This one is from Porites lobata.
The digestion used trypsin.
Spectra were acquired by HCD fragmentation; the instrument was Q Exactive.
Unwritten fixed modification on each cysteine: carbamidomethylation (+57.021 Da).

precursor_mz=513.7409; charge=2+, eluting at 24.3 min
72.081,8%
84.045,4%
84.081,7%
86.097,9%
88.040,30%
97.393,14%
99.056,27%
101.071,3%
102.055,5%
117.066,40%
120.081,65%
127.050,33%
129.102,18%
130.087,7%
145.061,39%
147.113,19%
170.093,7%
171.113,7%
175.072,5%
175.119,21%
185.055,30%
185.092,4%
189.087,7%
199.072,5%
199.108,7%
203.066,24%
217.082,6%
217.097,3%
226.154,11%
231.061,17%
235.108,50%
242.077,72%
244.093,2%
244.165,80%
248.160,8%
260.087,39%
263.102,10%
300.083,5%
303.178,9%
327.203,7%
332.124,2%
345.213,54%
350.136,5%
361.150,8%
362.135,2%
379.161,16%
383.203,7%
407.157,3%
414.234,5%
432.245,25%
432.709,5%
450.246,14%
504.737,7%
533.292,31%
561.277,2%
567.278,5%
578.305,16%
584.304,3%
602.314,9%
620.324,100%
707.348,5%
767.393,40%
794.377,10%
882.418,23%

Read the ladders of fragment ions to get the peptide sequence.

Precursor at m/z 513.7409 and 2+, hence neutral mass 1025.467 Da.

y ladder (C-terminus first), start = water + proton (19.018):
y1 147.113: +128.095 = K
y2 248.160: +101.047 = T
y3 345.213: +97.053 = P
y4 432.245: +87.032 = S
y5 533.292: +101.047 = T
y6 620.324: +87.032 = S
y7 767.393: +147.069 = F
y8 882.418: +115.025 = D
From the final y ion to the full peptide (MH+): 144.06 = maybe G + S; order not shown

Take a proton (1.007) as the start and read the b series from the N-terminus:
b2 145.061: +144.054 = maybe G + S; order not shown
b3 260.087: +115.026 = D
b4 407.157: +147.070 = F

These singly charged ions give only part of the sequence: <gap 144.054>DFSTSPTK.

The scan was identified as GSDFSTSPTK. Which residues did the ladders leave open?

The gap of 144.054 is GS, calculated 144.053.
Peptide mass: 1025.467 Da (calculated).

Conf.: confident
Marked peaks: y1 at 147.113; y2 at 248.160; y3 at 345.213; y4 at 432.245; y5 at 533.292; y6 at 620.324; y7 at 767.393; y8 at 882.418; b2 at 145.061; b3 at 260.087; b4 at 407.157; y1-H2O at 129.102; y1-NH3 at 130.087; y3-H2O at 327.203; y4-H2O at 414.234; y6-H2O at 602.314; y8-H2O 2+ at 432.709; b2-H2O at 127.050; b3-H2O at 242.077; a2 at 117.066; a4 at 379.161; precursor-H2O 2+ at 504.737; internal PT-CO at 171.113; internal SD-CO at 175.072; internal SD-H2O at 185.055; internal SP at 185.092; internal ST at 189.087; internal PT at 199.108; internal SD at 203.066; internal FS-H2O at 217.097; internal FS at 235.108; internal DF at 263.102; internal SDF-H2O at 332.124; internal SDF at 350.136; K-NH3 immonium at 84.081; D immonium at 88.040; F immonium at 120.081